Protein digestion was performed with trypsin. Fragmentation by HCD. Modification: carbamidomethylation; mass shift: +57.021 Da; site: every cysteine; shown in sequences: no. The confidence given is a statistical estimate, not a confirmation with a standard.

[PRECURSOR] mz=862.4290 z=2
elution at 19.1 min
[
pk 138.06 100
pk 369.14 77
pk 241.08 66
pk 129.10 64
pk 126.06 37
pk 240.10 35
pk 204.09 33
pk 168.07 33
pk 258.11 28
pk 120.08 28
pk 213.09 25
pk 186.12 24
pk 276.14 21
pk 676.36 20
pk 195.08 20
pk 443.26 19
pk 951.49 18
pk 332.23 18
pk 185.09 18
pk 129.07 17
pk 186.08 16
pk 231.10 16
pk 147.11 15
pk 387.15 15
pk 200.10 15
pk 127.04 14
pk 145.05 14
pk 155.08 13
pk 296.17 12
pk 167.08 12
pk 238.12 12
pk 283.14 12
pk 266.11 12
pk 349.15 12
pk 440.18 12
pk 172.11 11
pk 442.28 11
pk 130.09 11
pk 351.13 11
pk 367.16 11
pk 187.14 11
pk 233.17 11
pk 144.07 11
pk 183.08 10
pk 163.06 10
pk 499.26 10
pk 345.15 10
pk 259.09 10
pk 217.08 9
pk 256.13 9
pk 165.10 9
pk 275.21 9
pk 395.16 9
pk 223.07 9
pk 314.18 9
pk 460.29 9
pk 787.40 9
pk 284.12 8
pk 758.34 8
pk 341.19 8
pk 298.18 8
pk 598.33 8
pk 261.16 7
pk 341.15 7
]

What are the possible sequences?
EEQATTIFQSEQGKK, probability 99%

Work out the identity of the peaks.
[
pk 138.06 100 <?>
pk 369.14 77 <b3-H2O>
pk 241.08 66 <b2-H2O>
pk 129.10 64 <y1-H2O>
pk 126.06 37 <?>
pk 240.10 35 <?>
pk 204.09 33 <?>
pk 168.07 33 <?>
pk 258.11 28 <?>
pk 120.08 28 <imm. F>
pk 213.09 25 <?>
pk 186.12 24 <?>
pk 276.14 21 <?>
pk 676.36 20 <y6>
pk 195.08 20 <?>
pk 443.26 19 <y4-NH3>
pk 951.49 18 <y8>
pk 332.23 18 <y3>
pk 185.09 18 <?>
pk 129.07 17 <?>
pk 186.08 16 <?>
pk 231.10 16 <a2>
pk 147.11 15 <y1>
pk 387.15 15 <b3>
pk 200.10 15 <?>
pk 127.04 14 <?>
pk 145.05 14 <?>
pk 155.08 13 <?>
pk 296.17 12 <?>
pk 167.08 12 <?>
pk 238.12 12 <?>
pk 283.14 12 <?>
pk 266.11 12 <?>
pk 349.15 12 <?>
pk 440.18 12 <b4-H2O>
pk 172.11 11 <?>
pk 442.28 11 <y4-H2O>
pk 130.09 11 <y1-NH3>
pk 351.13 11 <?>
pk 367.16 11 <?>
pk 187.14 11 <?>
pk 233.17 11 <?>
pk 144.07 11 <?>
pk 183.08 10 <?>
pk 163.06 10 <?>
pk 499.26 10 <?>
pk 345.15 10 <?>
pk 259.09 10 <b2>
pk 217.08 9 <?>
pk 256.13 9 <?>
pk 165.10 9 <?>
pk 275.21 9 <y2>
pk 395.16 9 <?>
pk 223.07 9 <?>
pk 314.18 9 <int. QGK>
pk 460.29 9 <y4>
pk 787.40 9 <y7-NH3>
pk 284.12 8 <?>
pk 758.34 8 <?>
pk 341.19 8 <?>
pk 298.18 8 <?>
pk 598.33 8 <?>
pk 261.16 7 <?>
pk 341.15 7 <?>
]

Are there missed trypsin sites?
1 found, after K14.

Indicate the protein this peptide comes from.
Solute carrier family 12 member 3 (SLC12A3, P55017), residues 815 to 829.

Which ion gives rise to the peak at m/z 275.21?
The peak at m/z 275.21 comes from y2, that is, the last 2 residues (KK), charge 1+.